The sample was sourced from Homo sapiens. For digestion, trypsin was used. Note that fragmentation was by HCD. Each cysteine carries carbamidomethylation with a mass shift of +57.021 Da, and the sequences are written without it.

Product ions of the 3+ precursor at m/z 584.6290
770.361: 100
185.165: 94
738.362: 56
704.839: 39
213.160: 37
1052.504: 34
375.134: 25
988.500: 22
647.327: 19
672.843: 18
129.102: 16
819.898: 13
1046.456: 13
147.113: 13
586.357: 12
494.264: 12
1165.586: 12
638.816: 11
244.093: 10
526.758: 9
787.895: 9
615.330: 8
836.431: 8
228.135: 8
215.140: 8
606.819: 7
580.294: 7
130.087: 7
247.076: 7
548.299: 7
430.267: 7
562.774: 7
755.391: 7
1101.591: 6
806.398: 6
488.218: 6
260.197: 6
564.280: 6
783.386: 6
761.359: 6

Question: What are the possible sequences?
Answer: LVMDQISEARDSM[+15.9949]LK
Estimated probability: 0.99

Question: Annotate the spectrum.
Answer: 129.102 (y1-H2O) | 130.087 (y1-NH3) | 147.113 (y1) | 185.165 (a2) | 213.160 (b2) | 244.093 (DQ internal) | 247.076 (MD internal) | 260.197 (y2) | 375.134 (MDQ internal) | 430.267 (y4-CH4SO) | 488.218 (MDQI internal) | 494.264 (y4) | 526.758 (y9^2) | 615.330 (y11-CH4SO^2) | 638.816 (y11-NH3^2) | 647.327 (y11^2) | 672.843 (y12-CH4SO^2) | 704.839 (y12^2) | 738.362 (y13-CH4SO^2) | 761.359 (y13-H2O^2) | 770.361 (y13^2) | 787.895 (y14-CH4SO^2) | 819.898 (y14^2) | 836.431 (y7) | 988.500 (y9-CH4SO) | 1052.504 (y9) | 1101.591 (y10-CH4SO) | 1165.586 (y10)